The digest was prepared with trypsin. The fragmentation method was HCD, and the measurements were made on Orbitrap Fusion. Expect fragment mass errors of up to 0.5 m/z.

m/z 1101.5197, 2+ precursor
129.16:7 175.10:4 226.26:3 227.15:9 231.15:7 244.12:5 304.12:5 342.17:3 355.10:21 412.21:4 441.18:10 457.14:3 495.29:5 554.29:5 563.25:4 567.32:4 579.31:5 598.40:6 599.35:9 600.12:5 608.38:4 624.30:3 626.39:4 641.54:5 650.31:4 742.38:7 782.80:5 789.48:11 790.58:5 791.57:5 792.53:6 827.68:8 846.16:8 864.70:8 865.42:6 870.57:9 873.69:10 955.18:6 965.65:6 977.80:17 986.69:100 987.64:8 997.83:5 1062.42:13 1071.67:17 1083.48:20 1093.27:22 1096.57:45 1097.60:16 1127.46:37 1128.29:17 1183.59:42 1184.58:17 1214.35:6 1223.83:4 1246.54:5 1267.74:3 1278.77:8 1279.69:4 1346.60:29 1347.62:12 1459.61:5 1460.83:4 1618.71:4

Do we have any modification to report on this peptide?
The answer is no.

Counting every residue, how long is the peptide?
19 residues in total.

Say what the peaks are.
175.10 = y1, 304.12 = y2, 441.18 = y3, 554.29 = y4, 641.54 = y5, 742.38 = y6, 870.57 = y7, 1096.57 = y9, 1183.59 = y10, 1346.60 = y11, 1459.61 = y12, 873.69 = y15(2+), 986.69 = y17(2+), 231.15 = b2, 457.14 = b4, 567.32 = b5-H2O, 1097.60 = y9+i, 1184.58 = y10+i, 1347.62 = y11+i

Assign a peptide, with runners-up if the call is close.
TEPEQGTLYSPEQTSLHER
Match confidence: 99%

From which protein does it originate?
Plakophilin-4 (Pkp4, Q3UIX3), residues 118 to 136.